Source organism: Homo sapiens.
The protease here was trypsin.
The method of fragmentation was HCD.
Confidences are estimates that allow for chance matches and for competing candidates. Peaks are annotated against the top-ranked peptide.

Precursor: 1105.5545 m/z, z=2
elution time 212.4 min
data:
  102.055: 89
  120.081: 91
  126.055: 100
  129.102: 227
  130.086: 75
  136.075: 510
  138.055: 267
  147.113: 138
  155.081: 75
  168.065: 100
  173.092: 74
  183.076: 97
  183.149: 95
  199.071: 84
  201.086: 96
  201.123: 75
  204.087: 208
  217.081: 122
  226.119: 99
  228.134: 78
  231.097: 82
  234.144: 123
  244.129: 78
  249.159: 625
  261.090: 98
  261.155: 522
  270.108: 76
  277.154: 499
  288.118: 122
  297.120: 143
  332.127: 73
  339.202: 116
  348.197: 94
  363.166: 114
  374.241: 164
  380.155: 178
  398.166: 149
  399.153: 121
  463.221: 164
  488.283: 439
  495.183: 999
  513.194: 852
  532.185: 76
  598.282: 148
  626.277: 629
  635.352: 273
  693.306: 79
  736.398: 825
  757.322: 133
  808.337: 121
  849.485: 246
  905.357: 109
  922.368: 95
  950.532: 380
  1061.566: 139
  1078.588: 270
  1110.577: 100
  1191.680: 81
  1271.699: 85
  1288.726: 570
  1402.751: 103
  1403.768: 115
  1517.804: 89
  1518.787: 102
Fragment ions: y1 (147.113); y2 (261.155); y3 (374.241); y4 (488.283); y5 (635.352); y6 (736.398); y7 (849.485); y8 (950.532); y9 (1078.588); y10 (1191.680); y11 (1288.726); y12 (1402.751); y13 (1517.804); b2 (277.154); b3 (348.197); b4 (463.221); b6 (693.306); b7 (808.337); b8 (922.368); y1-H2O (129.102); y1-NH3 (130.086); y2-NH3 (244.129); y9-NH3 (1061.566); y11-NH3 (1271.699); b8-NH3 (905.357); a2 (249.159); int(DT-H2O) (199.071); int(DT) (217.081); int(NI) (228.134); int(TE) (231.097); int(ADT-H2O) (270.108); int(ADT) (288.118); int(PIQ) (339.202); int(TFN) (363.166); Imm-E (102.055); Imm-F (120.081); Imm-Y (136.075)
Hits:
1) YLADTEDNPIQTITFNINK 0.99
Modified residues: none
Molecular formula: C98H152N24O34
Species: Homo sapiens
Measured neutral mass: 2209.094 Da
Residues the ladder does not order: Y1-L2, T5-E6